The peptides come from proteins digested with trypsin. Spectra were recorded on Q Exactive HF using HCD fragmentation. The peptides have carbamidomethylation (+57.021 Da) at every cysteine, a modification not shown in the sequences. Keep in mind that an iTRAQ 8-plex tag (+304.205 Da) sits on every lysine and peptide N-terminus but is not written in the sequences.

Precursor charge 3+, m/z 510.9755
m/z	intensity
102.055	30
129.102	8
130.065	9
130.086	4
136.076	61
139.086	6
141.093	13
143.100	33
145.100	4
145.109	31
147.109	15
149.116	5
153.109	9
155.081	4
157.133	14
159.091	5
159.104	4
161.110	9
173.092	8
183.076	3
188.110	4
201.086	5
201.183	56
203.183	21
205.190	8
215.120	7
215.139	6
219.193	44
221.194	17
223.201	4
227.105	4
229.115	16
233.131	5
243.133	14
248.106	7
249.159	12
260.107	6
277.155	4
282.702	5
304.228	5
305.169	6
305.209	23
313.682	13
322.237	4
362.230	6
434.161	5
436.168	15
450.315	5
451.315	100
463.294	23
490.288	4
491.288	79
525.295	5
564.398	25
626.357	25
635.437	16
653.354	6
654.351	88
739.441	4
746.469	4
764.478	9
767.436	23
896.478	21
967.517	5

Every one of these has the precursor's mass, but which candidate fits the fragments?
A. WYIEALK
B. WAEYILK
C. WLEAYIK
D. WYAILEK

A
The matched b and y ions number 10 for A, 5 for B, 5 for C and 3 for D.

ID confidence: 99%
Peak assignments:
- E immonium, 102.055
- Y immonium, 136.076
- W immonium, 159.091
- internal EA-CO, 173.092
- internal EA-H2O, 183.076
- internal EA, 201.086
- internal IE-CO, 215.139
- internal IE, 243.133
- internal YI-CO, 249.159
- internal YI, 277.155
- y2++, 282.702
- cleaved tag, 305.209
- y1, 451.315
- a1, 463.294
- b1, 491.288
- y2, 564.398
- a2, 626.357
- y3, 635.437
- b2, 654.351
- a3, 739.441
- y4-H2O, 746.469
- y4, 764.478
- b3, 767.436
- b4, 896.478
- b5, 967.517